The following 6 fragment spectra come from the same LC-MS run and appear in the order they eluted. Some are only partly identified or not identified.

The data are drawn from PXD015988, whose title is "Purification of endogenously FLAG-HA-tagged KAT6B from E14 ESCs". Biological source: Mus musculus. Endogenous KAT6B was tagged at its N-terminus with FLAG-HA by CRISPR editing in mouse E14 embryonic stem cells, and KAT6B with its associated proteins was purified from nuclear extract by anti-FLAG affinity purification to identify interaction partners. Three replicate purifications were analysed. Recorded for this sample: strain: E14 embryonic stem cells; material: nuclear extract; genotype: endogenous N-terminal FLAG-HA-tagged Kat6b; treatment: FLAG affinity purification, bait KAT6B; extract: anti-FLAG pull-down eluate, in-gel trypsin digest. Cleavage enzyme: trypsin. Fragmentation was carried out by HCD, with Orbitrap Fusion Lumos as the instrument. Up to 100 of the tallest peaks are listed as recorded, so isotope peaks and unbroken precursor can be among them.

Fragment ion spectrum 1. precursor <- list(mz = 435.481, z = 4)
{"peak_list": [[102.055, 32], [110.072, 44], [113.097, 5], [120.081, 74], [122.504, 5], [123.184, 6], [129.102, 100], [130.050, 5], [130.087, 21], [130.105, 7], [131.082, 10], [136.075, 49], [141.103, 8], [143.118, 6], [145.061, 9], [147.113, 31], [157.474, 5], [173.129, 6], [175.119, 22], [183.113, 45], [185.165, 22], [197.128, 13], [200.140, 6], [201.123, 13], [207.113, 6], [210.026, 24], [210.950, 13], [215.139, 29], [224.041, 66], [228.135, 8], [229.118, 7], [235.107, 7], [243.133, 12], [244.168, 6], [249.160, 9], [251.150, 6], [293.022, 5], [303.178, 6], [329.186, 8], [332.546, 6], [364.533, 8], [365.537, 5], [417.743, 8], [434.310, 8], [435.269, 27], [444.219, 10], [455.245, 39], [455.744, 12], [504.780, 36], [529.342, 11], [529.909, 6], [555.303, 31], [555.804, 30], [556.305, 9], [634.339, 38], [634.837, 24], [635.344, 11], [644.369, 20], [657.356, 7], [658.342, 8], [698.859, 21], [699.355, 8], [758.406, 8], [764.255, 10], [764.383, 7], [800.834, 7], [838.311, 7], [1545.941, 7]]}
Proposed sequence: EVIESATVC[Carbamidomethyl]HLRPAR at M+1
Probability: 0.99
Elemental formula: C73H124N24O23S
Intensity explained: 32%
Bonds covered: 7 of 14
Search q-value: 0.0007
Organism: Mus musculus
Measured neutral mass: 1737.895 Da (M+1 peak)
Peak assignments:
ion	m/z
a1	102.055
imm H	110.072
y1	175.119
a2	201.123
b2	229.118
y7^2+	455.245
y7^2+ iso1	455.744
y8^2+	504.780
y9^2+	555.303
y9^2+ iso1	555.804
y9^2+ iso2	556.305
y11^2+	634.339
y11^2+ iso1	634.837
y11^2+ iso2	635.344
y12^2+	698.859
y12^2+ iso1	699.355

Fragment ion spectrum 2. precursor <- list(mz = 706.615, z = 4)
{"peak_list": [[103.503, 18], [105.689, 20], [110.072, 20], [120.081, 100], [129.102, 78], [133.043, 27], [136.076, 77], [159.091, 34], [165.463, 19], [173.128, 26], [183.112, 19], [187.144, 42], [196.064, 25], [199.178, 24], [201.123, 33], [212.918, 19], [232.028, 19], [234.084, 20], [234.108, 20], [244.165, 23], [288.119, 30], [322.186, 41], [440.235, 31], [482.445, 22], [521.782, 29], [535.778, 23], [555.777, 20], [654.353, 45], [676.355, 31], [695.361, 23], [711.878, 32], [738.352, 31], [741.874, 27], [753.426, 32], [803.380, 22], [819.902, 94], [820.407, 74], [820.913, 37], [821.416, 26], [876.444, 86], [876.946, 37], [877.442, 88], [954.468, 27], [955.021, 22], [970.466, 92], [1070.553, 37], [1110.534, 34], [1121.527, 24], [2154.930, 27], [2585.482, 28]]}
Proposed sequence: ITRPADVC[Carbamidomethyl]GVLSEALQTASLSTSC[Carbamidomethyl]RK at M+3
Probability: 0.90
Elemental formula: C116H202N36O41S2
Intensity explained: 51%
Bonds covered: 9 of 25
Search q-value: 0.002
Organism: Mus musculus
Measured neutral mass: 2822.431 Da (M+3 peak)
Peak assignments:
ion	m/z
y1-H2O	129.102
imm C(cam)	133.043
a2	187.144
internal SEA	288.119
y10^2+	555.777
b6	654.353
y12^2+	676.355
y13^2+	711.878
y6	738.352
b7	753.426
y15^2+	819.902
y15^2+ iso1	820.407
y15^2+ iso2	820.913
y15^2+ iso3	821.416
y16^2+	876.444
y16^2+ iso1	876.946
y16^2+ iso2	877.442
b9	970.466
y10	1110.534

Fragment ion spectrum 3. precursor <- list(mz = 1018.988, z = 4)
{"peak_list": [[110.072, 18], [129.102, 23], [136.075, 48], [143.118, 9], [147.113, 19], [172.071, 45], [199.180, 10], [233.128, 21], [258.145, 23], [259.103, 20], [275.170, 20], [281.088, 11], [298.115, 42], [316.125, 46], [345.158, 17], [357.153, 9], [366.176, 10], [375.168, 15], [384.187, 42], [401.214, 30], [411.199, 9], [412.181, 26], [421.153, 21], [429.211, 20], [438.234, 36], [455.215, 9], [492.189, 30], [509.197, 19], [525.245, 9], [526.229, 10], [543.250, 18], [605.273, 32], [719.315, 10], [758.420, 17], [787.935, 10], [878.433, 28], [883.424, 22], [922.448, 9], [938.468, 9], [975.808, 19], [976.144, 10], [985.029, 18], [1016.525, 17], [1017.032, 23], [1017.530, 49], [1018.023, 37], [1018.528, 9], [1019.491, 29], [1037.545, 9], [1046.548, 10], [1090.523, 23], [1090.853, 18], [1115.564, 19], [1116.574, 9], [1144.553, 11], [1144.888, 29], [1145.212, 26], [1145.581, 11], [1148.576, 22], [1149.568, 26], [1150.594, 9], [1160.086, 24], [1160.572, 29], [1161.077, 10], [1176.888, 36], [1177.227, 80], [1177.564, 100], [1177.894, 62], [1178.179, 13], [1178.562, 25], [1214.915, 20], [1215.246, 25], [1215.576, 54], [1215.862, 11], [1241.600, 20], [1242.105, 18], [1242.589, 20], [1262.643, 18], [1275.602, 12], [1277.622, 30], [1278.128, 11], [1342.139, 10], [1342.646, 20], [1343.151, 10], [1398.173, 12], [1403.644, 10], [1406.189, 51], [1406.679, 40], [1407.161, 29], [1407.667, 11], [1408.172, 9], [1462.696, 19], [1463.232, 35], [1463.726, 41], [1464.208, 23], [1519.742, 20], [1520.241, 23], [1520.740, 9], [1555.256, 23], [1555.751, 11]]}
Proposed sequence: NGSGINPYC[Carbamidomethyl]ALIEEAYGLDKIEFLQSHENQEIYQK at M+2
Probability: 0.80
Competing matches: NGSGINPYC[Carbamidomethyl]ALIEEAYGLDKIEFLQ[Deamidated]SHENQEIYQK at M+1 (prob. 0.15)
Organism: Mus musculus
Measured neutral mass: 4071.923 Da (M+2 peak)
Peak assignments (first sequence):
ion	m/z
imm H	110.072
y1-H2O	129.102
imm Y	136.075
y1	147.113
b2	172.071
y2-NH3	258.145
b3	259.103
y2	275.170
b4-H2O	298.115
b4	316.125
internal C[Carbamidomethyl]AL	345.158
internal NPY	375.168
a5	401.214
b5-H2O	411.199
b5-NH3	412.181
internal PYC[Carbamidomethyl]	421.153
b5	429.211
y3	438.234
internal PYC[Carbamidomethyl]A	492.189
b6-H2O	525.245
b6-NH3	526.229
b6	543.250
internal PYC[Carbamidomethyl]AL	605.273
y7	922.448
y28^3+	1144.553
y28^3+ iso1	1144.888
y19^2+	1160.086
y29^3+	1176.888
y29^3+ iso1	1177.227
y29^3+ iso2	1177.564
y29^3+ iso3	1177.894
y30^3+	1214.915
y30^3+ iso1	1215.246
y30^3+ iso2	1215.576
y20^2+	1241.600
y20^2+ iso1	1242.105
b12-H2O	1242.589
y10	1275.602
y11	1403.644
y23^2+	1406.189
y23^2+ iso1	1406.679
y24^2+	1462.696

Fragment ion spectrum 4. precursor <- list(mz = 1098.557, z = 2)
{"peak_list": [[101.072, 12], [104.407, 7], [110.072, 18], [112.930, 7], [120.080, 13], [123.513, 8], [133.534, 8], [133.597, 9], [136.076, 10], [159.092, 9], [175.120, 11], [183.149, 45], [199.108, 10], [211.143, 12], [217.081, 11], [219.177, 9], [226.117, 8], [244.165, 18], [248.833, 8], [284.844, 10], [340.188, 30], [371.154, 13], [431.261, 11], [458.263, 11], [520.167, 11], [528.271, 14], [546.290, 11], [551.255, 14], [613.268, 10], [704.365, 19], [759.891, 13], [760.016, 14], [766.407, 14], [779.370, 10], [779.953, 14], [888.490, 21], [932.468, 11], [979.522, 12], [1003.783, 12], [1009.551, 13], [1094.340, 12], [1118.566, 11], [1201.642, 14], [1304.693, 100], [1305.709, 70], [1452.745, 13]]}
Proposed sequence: TDTPIESFPTAFAISWGQVK at M+1
Probability: 0.80
Measured neutral mass: 2195.099 Da (M+1 peak)
Peak assignments:
ion	m/z
imm Q	101.072
imm F	120.080
imm W	159.092
b2	217.081
internal PIE	340.188
y4	431.261
b5	528.271
y6	704.365
y8	888.490
y12	1304.693

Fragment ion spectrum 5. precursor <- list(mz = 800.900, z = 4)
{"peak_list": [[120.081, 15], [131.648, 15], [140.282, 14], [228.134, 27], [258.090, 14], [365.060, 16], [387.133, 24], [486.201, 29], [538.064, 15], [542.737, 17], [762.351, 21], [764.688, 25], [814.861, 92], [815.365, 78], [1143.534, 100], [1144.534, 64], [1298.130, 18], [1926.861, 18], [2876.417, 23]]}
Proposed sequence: LNALSFLVLLEDGSVPC[Carbamidomethyl]EVPHFASPTAC[Carbamidomethyl]R at M+1
Probability: 0.60
Measured neutral mass: 3199.571 Da (M+1 peak)
Peak assignments:
ion	m/z
imm F	120.081
b2	228.134
internal PC[Carbamidomethyl]	258.090
internal PC[Carbamidomethyl]E	387.133
internal VPC[Carbamidomethyl]E	486.201
y7	762.351
y14^2+	814.861
y14^2+ iso1	815.365
y10	1143.534
y10 iso1	1144.534

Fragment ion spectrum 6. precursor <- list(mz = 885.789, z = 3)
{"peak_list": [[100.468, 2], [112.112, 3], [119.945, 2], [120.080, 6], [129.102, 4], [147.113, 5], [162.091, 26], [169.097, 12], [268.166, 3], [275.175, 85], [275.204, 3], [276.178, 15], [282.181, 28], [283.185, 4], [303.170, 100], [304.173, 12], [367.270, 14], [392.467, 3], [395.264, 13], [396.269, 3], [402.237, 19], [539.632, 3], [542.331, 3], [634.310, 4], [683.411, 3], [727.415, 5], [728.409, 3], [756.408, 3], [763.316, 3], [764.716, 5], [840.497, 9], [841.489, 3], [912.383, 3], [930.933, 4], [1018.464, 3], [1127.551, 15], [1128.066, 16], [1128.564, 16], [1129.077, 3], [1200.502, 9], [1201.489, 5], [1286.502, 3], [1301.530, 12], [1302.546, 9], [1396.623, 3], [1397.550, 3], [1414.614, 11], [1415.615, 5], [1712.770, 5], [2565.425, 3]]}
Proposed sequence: [Delta:H(2)C(2)]-IYVPALIFGQLLTSSNYDDDEKK
Probability: 0.85
Intensity explained: 73%
Bonds covered: 11 of 22
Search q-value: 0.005
Organism: Mus musculus
Measured neutral mass: 2654.345 Da
Peak assignments:
ion	m/z
a1	112.112
imm F	120.080
y1-H2O	129.102
y1	147.113
internal PA	169.097
internal VPA	268.166
a2	275.175
y2	275.204
a2 iso1	276.178
internal PAL	282.181
internal PAL iso1	283.185
b2	303.170
b2 iso1	304.173
internal PALI	395.264
internal PALI iso1	396.269
b3	402.237
internal PALIF	542.331
y5	634.310
b6	683.411
y7	912.383
y20^2+	1127.551
y10	1200.502
y11	1301.530
y12-H2O	1396.623
y12	1414.614
y12 iso1	1415.615
y15	1712.770